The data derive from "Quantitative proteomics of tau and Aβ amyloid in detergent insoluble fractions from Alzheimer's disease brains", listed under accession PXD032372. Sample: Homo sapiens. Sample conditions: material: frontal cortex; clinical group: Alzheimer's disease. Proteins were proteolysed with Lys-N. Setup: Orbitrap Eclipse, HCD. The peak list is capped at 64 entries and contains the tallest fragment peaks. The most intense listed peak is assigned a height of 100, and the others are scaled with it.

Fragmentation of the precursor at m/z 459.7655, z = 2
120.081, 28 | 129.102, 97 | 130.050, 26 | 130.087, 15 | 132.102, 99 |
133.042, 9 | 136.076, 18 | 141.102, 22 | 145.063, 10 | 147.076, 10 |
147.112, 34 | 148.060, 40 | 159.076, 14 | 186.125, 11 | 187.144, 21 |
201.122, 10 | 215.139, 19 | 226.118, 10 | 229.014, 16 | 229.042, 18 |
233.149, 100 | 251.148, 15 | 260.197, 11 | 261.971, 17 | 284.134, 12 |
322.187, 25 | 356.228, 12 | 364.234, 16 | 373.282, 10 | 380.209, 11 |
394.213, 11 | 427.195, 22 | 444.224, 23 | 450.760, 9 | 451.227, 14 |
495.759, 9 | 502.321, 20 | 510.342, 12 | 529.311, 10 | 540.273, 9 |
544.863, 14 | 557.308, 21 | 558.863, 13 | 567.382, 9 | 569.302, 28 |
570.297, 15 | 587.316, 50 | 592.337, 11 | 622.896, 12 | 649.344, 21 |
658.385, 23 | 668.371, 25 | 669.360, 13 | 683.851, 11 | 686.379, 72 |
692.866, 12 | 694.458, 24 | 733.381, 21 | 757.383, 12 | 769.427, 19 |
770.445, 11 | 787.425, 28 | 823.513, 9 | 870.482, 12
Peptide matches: {"KNISGSVTL": "99%"}
Modified residues: none
Elemental formula: C39H71N11O14
Theoretical neutral mass: 917.5182 Da
Precursor mass error: -1.9 ppm
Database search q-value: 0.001
Species: Homo sapiens
Neutral mass: 917.516 Da
Identified fragments: y(1) 132.102, y(2)-H2O 215.139, b(2)-NH3 226.118, y(2) 233.149, b(3) 356.228, b(8)(2+) 394.213, parent-H2O(2+) 450.760, b(6)-H2O 569.302, b(6)-NH3 570.297, b(6) 587.316, y(7)-H2O 658.385, b(7)-H2O 668.371, b(7)-NH3 669.360, b(7) 686.379, b(8)-H2O 769.427, b(8) 787.425
Probably co-isolated: KGSGNLEAIHIIK, charge 3, m/z 460.60; its peaks: y(1) 147.112, b(2) 186.125, y(2) 260.197, y(3) 373.282, y(4) 510.342, y(6) 694.458, b(8) 757.383